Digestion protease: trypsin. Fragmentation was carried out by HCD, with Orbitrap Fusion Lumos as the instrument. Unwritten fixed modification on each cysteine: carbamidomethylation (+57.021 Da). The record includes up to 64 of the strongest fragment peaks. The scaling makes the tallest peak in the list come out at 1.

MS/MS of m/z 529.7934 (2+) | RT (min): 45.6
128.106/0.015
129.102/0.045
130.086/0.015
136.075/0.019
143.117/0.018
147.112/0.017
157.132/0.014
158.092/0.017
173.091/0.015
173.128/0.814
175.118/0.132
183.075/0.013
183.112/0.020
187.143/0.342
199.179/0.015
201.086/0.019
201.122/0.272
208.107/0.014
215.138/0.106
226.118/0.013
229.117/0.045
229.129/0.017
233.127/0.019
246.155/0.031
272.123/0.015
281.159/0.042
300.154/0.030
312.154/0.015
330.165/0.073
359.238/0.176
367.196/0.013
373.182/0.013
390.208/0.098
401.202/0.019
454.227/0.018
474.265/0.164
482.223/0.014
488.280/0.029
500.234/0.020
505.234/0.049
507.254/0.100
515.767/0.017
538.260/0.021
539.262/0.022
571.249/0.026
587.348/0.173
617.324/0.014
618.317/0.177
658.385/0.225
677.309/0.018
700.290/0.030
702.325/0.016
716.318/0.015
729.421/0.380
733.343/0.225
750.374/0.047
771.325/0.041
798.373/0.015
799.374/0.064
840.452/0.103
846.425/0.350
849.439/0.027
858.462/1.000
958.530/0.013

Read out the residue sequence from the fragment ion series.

Converting the precursor at m/z 529.7934 (2+) to neutral mass gives 1057.572 Da.

y series, C-terminal residue first, counted from water plus a proton (19.018):
y1 175.118: +156.100 = R
y2 246.155: +71.037 = A
y3 359.238: +113.083 = L/I
y4 474.265: +115.027 = D
y5 587.348: +113.083 = L/I
y6 658.385: +71.037 = A
y7 729.421: +71.036 = A
y8 858.462: +129.041 = a gap consistent with E
Last y ion to whole peptide (MH+): 200.12 = a gap that fits L/I + S, or T + V (order open)

b-ion series, N-terminus onward, starting at 1.007 (a proton):
b2 201.122: +200.115 = a gap that fits L/I + S, or T + V (order open)
b3 330.165: +129.043 = a gap consistent with E
b4 401.202: +71.037 = A

Result: [gap 200.115][gap 129.043]AALDLAR, incomplete where a mass is shown. Mass does not tell L from I, so L stands for either.

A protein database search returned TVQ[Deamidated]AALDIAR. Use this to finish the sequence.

200.115 = TV (calculated 200.116)
129.043 = Q[Deamidated] (calculated 129.043)
Its calculated mass is 1057.577 Da, and the precursor gives 1057.572.

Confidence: 99%
Ions assigned:
y1-NH3: 158.09
internal-Q[Deamidated]A-CO: 173.09
a2: 173.13
y1: 175.12
b2-H2O: 183.11
internal-Q[Deamidated]A: 201.09
b2: 201.12
internal-VQ[Deamidated]: 229.12
y2-NH3: 229.13
y2: 246.16
internal-Q[Deamidated]AA: 272.12
internal-VQ[Deamidated]A: 300.15
b3-H2O: 312.15
b3: 330.17
y3: 359.24
b4: 401.20
b5-H2O: 454.23
y4: 474.27
y5: 587.35
y6: 658.39
y7: 729.42
y8-H2O: 840.45
y8: 858.46